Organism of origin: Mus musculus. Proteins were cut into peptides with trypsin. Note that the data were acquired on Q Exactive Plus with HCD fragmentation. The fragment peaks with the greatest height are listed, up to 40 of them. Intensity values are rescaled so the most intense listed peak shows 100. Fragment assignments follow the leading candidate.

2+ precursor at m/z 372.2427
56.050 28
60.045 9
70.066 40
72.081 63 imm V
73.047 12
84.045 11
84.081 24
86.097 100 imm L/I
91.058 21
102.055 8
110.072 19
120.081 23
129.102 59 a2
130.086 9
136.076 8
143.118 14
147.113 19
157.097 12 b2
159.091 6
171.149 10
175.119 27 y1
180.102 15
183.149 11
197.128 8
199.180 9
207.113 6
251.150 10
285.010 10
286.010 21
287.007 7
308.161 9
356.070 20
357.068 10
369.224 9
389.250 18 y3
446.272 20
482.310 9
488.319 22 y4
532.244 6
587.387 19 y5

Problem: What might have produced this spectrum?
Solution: GVVVTLR
Est. probability: 0.95

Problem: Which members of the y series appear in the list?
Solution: y1, y3, y4 and y5.